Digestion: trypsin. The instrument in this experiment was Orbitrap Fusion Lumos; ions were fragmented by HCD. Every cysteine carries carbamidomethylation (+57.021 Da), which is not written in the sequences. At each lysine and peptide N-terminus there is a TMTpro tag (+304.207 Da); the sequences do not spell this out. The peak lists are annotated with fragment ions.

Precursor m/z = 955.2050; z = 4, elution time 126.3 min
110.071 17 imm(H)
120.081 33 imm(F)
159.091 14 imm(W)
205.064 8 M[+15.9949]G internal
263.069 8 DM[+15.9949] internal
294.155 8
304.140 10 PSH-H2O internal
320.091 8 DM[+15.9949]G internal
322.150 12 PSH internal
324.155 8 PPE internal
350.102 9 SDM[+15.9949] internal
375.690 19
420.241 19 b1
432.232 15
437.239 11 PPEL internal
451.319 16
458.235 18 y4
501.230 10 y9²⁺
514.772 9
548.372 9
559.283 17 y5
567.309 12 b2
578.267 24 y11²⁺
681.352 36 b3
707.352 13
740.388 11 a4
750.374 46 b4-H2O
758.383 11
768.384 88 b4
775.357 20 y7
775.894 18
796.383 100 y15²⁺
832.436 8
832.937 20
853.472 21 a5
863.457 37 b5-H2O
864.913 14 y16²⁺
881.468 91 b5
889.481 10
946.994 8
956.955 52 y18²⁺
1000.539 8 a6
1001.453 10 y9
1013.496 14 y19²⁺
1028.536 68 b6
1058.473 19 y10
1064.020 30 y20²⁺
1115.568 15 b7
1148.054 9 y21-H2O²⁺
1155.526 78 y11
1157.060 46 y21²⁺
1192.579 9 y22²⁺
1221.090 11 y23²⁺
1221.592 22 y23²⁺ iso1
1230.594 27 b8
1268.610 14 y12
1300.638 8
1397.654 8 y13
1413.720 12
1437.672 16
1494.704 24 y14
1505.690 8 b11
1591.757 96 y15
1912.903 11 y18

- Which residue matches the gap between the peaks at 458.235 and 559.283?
  Between the peaks lies a gap of 101.048, matching threonine (T), for which the residue mass is 101.048.

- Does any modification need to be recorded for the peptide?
  Yes. Mods: oxidation on M9.

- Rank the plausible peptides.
  DFNSIFSDM[+15.9949]GAWTLPSHPPELPGPESETPGER
How sure: 99%

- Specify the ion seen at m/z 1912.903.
  The peak at m/z 1912.903 is y18: the last 18 residues (PSHPPELPGPESETPGER), charge 1+.

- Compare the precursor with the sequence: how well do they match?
  Theoretical m/z 955.2048; mass error +0.2 ppm.